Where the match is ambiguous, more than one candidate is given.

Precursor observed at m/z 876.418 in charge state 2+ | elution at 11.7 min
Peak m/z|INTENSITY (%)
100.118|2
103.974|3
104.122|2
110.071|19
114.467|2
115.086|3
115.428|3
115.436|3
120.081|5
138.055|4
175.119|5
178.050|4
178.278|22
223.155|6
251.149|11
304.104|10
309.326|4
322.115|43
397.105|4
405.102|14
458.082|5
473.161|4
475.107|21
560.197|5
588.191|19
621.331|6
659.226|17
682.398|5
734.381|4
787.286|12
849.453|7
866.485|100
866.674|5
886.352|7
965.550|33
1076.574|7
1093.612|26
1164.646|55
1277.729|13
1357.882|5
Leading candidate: DC[+119.0041]HLAQVPSHTVVAR [good, 85%] / other [speculative, 15%]
Mods: cysteinylation on C2 | Calculated monoisotopic mass: 1750.8243 Da | Matched intensity: 72% | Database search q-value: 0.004 | Protein match: Serotransferrin (TF, P02787) | Location: 259-273 | Taxon: Homo sapiens | Observed mass: 1750.821 Da
Matched peaks: 110.071 [Imm-H] | 175.119 [y_1] | 223.155 [internal-HL-CO] | 251.149 [internal-HL] | 473.161 [internal-C[+119.0041]HL] | 475.107 [b_3] | 560.197 [a_4] | 588.191 [b_4] | 621.331 [internal-PSHTVV] | 659.226 [b_5] | 682.398 [y_6] | 787.286 [b_6] | 849.453 [y_8-NH3] | 866.485 [y_8] | 886.352 [b_7] | 965.550 [y_9] | 1076.574 [y_10-NH3] | 1093.612 [y_10] | 1164.646 [y_11] | 1277.729 [y_12]

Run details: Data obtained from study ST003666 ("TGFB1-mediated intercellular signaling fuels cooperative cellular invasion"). The sample originates from Homo sapiens. Conditions of this sample: material: conditioned medium; strain: leader subpopulation. The digest was prepared with trypsin. Instrument used: Thermo Orbitrap Fusion Lumos Tribrid. Fragmentation used: HCD.